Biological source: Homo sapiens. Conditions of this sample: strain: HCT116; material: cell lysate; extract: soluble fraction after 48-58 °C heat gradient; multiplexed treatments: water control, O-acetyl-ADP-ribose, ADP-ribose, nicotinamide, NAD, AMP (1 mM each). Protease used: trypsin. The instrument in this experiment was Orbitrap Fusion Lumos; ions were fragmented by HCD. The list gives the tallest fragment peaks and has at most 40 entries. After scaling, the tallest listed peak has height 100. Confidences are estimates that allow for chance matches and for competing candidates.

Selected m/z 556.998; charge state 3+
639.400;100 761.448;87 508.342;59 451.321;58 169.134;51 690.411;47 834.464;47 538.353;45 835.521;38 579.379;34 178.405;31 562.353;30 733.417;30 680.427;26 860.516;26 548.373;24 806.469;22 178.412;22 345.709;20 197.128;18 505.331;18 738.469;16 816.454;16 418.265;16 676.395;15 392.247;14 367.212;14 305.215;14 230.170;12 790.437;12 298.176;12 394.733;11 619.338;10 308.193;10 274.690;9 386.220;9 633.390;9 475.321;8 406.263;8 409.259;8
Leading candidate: [TMTpro]-SLGNGTPVTSK[TMTpro]
Confidence in the match: confident, 99%
Molecular formula: C60[13C]14H127N15[15N]4O23
Cleavages seen: 10 of 10
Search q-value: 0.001
Source protein: Endoplasmic reticulum metallopeptidase 1 (ERMP1, Q7Z2K6)
Species: Homo sapiens
Precursor neutral mass: 1667.972 Da
Termini: one end was not made by the enzyme
What each peak is:
ion	m/z
y1+	451.321
y2+	538.353
y3+	639.400
y4+	738.469
y5+	835.521
y5++	418.265
b1+	392.247
b2+	505.331
b3+	562.353
b4+	676.395
b5+	733.417
b6+	834.464
y5-H2O++	409.259
b6-H2O+	816.454
a6+	806.469
internal PV-CO	169.134
internal PV	197.128
internal TPV	298.176
whole tag	305.215